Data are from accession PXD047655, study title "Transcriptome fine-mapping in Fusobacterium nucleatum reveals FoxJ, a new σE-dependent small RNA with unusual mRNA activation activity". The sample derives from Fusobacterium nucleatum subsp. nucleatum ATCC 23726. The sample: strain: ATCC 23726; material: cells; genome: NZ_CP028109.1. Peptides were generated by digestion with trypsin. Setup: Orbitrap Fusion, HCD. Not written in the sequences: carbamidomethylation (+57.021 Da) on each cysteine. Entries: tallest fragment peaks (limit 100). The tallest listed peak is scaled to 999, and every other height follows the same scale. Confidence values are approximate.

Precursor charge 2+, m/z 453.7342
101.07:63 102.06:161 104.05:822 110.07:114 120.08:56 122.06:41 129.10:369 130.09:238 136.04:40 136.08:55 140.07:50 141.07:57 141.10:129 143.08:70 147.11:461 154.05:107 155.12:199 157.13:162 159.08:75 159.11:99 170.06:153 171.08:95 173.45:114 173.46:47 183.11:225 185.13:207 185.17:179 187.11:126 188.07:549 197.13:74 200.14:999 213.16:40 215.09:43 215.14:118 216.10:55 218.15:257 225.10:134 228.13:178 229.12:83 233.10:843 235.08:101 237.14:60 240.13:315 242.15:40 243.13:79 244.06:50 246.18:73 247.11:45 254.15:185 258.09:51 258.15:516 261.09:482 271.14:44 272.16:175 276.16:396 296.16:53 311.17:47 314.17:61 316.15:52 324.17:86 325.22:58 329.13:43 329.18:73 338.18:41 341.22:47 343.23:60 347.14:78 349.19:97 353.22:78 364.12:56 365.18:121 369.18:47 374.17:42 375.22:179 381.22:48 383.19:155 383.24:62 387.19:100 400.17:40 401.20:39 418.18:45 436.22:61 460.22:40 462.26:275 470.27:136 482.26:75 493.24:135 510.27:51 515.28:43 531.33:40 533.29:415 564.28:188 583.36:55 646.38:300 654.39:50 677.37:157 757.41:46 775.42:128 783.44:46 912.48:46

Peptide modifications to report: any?
Modifications to report: none.

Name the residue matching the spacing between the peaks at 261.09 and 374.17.
A gap of 113.08 fits leucine or isoleucine (L/I), residue mass 113.08.

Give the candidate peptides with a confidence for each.
MEIASVEK
Chance of being right: 0.99

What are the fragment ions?
102.06 immonium E | 104.05 immonium M | 129.10 y1-H2O | 130.09 y1-NH3 | 147.11 y1 | 233.10 a2 | 254.15 int IAS-H2O | 258.15 y2-H2O | 261.09 b2 | 272.16 int IAS | 276.16 y2 | 296.16 int EIA-H2O | 314.17 int EIA | 316.15 int SVE | 374.17 b3 | 375.22 y3 | 387.19 int ASVE | 401.20 int EIAS | 462.26 y4 | 515.28 y5-H2O | 533.29 y5 | 646.38 y6 | 757.41 y7-H2O | 775.42 y7